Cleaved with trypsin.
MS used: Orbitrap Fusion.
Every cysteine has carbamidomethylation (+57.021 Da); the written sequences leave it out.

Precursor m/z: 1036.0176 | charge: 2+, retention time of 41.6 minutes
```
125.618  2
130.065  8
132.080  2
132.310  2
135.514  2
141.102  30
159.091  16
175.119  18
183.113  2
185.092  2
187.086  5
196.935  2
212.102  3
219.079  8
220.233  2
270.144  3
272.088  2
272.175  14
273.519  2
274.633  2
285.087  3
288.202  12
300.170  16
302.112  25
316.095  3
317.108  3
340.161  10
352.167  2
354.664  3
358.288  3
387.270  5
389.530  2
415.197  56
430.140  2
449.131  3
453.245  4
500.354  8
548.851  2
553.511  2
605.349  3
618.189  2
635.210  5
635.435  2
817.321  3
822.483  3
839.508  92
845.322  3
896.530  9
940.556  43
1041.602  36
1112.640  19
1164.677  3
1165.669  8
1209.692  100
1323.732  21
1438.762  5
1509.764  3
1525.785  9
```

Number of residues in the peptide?
18 amino acid residues.

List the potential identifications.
{"IWDMSDNPATTPNQLVLR": 0.99}

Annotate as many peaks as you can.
{"175.119": "y1+", "288.202": "y2+", "387.270": "y3+", "500.354": "y4+", "839.508": "y7+", "940.556": "y8+", "1041.602": "y9+", "1112.640": "y10+", "1209.692": "y11+", "605.349": "y11++", "1323.732": "y12+", "1438.762": "y13+", "1525.785": "y14+", "300.170": "b2+", "415.197": "b3+", "822.483": "y7-NH3+", "272.175": "a2+", "212.102": "NP internal", "219.079": "MS internal", "270.144": "PAT internal", "302.112": "WD internal", "317.108": "SDN internal", "340.161": "PNQ internal", "449.131": "DMSD internal", "453.245": "PNQL internal", "159.091": "immonium W"}

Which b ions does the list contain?
b2 and b3.

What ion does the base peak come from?
The m/z 1209.692 peak is y11+, meaning the last 11 residues (PATTPNQLVLR), charge 1+.